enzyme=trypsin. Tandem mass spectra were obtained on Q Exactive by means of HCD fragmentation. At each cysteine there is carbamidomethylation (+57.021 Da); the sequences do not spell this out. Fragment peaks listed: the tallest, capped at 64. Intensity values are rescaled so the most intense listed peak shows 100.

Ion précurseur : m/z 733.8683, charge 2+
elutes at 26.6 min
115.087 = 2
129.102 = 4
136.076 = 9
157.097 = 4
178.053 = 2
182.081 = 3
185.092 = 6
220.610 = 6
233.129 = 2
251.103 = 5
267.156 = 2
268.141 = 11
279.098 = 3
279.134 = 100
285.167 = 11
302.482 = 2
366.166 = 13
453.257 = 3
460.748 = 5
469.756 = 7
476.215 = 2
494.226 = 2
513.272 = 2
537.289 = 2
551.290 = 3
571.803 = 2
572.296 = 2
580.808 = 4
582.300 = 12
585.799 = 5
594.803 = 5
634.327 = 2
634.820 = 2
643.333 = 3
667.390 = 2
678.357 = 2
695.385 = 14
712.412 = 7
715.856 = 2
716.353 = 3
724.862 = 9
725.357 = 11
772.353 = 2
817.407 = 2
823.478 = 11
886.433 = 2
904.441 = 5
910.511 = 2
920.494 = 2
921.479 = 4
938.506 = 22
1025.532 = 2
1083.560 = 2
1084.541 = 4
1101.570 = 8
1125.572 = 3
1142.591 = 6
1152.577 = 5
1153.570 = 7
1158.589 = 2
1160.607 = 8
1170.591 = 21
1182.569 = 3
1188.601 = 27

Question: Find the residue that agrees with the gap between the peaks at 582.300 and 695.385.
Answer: The gap equals 113.085 and corresponds to leucine or isoleucine (L/I), which has a residue mass of 113.084.

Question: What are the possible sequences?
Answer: {"QRPAEIKDYSPY": "99%"}

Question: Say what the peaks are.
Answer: 182.081 is y1, 279.134 is y2, 366.166 is y3, 772.353 is y6, 1182.569 is y10, 285.167 is b2, 453.257 is b4, 582.300 is b5, 695.385 is b6, 823.478 is b7, 938.506 is b8, 469.756 is b8^2+, 1101.570 is b9, 551.290 is b9^2+, 1188.601 is b10, 594.803 is b10^2+, 643.333 is b11^2+, 267.156 is b2-H2O, 268.141 is b2-NH3, 678.357 is b6-NH3, 920.494 is b8-H2O, 921.479 is b8-NH3, 460.748 is b8-H2O^2+, 1083.560 is b9-H2O, 1084.541 is b9-NH3, 1170.591 is b10-H2O, 585.799 is b10-H2O^2+, 634.327 is b11-H2O^2+, 634.820 is b11-NH3^2+, 667.390 is a6, 910.511 is a8, 1160.607 is a10, 724.862 is precursor-H2O^2+, 725.357 is precursor-NH3^2+, 157.097 is internal SP-CO, 185.092 is internal SP, 251.103 is internal YS, 279.098 is internal DY, 494.226 is internal KDYS, 136.076 is immonium Y

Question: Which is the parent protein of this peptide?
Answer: Keratin, type I cytoskeletal 14 (KRT14, P02533), residues 154 to 165.

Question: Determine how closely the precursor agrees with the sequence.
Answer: Error in ppm: +1.3 (calculated m/z 733.8673).

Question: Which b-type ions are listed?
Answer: b2, b4, b5, b6, b7, b8, b9, b10 and b11.

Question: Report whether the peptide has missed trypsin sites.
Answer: 1 missed: after K7.